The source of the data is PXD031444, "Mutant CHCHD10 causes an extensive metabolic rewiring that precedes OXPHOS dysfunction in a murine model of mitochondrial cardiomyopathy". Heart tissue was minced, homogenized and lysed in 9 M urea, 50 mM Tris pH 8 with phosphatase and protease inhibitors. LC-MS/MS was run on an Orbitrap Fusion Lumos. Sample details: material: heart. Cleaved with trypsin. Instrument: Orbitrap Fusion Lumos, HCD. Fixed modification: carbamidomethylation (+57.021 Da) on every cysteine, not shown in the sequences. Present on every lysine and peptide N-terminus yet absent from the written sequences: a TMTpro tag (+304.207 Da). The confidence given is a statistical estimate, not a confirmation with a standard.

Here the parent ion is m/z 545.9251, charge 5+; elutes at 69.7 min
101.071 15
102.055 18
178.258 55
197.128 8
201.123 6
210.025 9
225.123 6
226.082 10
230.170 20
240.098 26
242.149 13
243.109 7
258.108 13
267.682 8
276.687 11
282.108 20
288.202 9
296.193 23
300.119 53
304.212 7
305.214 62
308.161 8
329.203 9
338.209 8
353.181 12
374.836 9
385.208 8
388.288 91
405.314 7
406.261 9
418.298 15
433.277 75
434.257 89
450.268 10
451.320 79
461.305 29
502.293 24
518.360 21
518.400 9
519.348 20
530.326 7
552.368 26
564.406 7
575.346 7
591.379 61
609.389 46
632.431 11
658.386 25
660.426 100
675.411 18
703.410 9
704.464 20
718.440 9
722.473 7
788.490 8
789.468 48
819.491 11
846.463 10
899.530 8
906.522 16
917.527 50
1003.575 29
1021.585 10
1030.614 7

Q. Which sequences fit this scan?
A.
- ELIEQLQNKPSDLGTK: 99%

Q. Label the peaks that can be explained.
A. 101.071 is imm Q, 102.055 is imm E, 240.098 is internal-EQ-H2O, 242.149 is internal-QL, 243.109 is internal-QN, 258.108 is internal-EQ, 267.682 is y2-H2O++, 276.687 is y2++, 282.108 is internal-PSD-H2O, 296.193 is y3-H2O++, 300.119 is internal-PSD, 305.214 is tag ion, 406.261 is a1+, 434.257 is b1+, 451.320 is y1+, 502.293 is y7-H2O++, 519.348 is a2+, 552.368 is y2+, 591.379 is y3-H2O+, 609.389 is y3+, 632.431 is a3+, 660.426 is b3+, 675.411 is internal-QNK, 704.464 is y4-H2O+, 718.440 is y8-H2O++, 722.473 is y4+, 788.490 is internal-LQNK, 789.468 is b4+, 819.491 is y5-H2O+, 906.522 is y6-H2O+, 917.527 is b5+, 1003.575 is y7-H2O+, 1021.585 is y7+, 1030.614 is b6+

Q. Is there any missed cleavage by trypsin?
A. No.

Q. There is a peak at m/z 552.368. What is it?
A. Assignment for m/z 552.368: y2+, i.e. the last 2 residues (TK), charge 1+.

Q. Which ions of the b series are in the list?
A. b1, b3, b4, b5 and b6.